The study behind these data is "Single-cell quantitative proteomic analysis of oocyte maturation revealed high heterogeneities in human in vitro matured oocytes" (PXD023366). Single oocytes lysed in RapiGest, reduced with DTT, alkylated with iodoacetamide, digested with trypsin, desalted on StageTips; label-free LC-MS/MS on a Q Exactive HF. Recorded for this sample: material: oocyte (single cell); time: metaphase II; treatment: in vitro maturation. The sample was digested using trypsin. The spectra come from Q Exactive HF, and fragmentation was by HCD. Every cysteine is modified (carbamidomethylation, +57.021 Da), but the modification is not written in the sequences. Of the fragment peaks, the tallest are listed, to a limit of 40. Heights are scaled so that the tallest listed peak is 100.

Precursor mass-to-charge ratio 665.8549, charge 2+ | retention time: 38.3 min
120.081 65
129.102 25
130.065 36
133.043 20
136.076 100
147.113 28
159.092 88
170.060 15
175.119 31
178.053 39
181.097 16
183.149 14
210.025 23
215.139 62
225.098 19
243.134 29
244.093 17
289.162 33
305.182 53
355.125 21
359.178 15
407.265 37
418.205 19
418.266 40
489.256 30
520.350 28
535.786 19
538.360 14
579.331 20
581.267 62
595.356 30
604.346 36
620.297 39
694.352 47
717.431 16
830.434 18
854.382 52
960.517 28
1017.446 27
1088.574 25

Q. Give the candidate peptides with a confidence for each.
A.
* LEQDQLWIGTK [near certain, 99%]

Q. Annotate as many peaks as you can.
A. 129.102 (y1-18), 147.113 (y1), 159.092 (Imm-W), 215.139 (a2), 243.134 (b2), 305.182 (y3), 418.266 (y4), 535.786 (y9-18(2+)), 604.346 (y5), 717.431 (y6), 960.517 (y8), 1088.574 (y9)
Likely co-fragmented peptide: LTHHMPLFYCLYENR [z=3] - 175.119 (y1), 289.162 (y2), 418.205 (y3), 489.256 (b4), 581.267 (y4), 620.297 (b5), 694.352 (y5), 830.434 (b7), 854.382 (y6), 1017.446 (y7)